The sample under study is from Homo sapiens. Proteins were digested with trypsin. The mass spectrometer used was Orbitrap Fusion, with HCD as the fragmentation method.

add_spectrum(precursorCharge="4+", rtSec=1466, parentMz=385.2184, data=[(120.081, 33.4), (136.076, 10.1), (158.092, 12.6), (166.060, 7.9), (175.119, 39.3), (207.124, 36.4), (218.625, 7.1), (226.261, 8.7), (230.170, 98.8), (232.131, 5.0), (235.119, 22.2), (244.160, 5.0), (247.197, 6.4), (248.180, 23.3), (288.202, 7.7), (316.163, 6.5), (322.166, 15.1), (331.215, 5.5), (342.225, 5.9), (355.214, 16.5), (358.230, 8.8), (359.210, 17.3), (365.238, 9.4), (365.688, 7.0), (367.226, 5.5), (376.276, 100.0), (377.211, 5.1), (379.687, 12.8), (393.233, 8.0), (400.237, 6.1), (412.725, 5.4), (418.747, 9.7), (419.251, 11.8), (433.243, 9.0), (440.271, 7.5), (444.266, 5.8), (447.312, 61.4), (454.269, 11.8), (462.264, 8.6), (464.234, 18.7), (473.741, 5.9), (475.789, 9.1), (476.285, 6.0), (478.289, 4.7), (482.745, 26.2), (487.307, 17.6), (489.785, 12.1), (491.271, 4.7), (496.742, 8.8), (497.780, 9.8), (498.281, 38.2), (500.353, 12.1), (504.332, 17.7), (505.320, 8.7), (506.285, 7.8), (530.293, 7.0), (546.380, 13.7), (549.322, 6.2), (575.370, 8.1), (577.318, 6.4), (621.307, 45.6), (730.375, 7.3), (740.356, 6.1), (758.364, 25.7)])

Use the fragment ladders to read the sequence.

The precursor appears at m/z 385.2184 with charge 4+; its neutral mass is 1536.844 Da.

Series: y; read from: C-terminus; start: water plus a proton (19.018):
y1 376.276: +357.258 = K(+229.16)
y2 447.312: +71.036 = A
y3 546.380: +99.068 = V
The last y ion falls 991.47 short of MH+, which corresponds to an unassigned stretch

We read the b series from the N-terminus, starting from a proton (1.007):
b1 359.210: +358.203 = E with the terminal +229.16
b2 506.285: +147.075 = F
b3 621.307: +115.022 = D
b4 758.364: +137.057 = H

Given the precursor mass, the b ion at 758.364 and the y ion at 546.380 break bonds that are 234.12 apart: a gap that fits A + Y, or F + S, or H + P (order open)

Reading, N- to C-terminus: [TMT6plex]-EFDH[234.12]VAK[TMT6plex] (unresolved stretches are given as masses).

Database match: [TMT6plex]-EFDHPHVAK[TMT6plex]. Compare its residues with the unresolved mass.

234.12 Da is PH, whose residues add up to 234.112.
Peptide mass: 1536.845 Da (calculated).

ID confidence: 99%
Marked peaks:
imm F	120.081
tag ion	230.170
a1	331.215
y4^2	342.225
b1	359.210
y1	376.276
b4^2	379.687
y2	447.312
a2	478.289
b6^2	496.742
b2	506.285
y3	546.380
b3	621.307
a4	730.375
b4-H2O	740.356
b4	758.364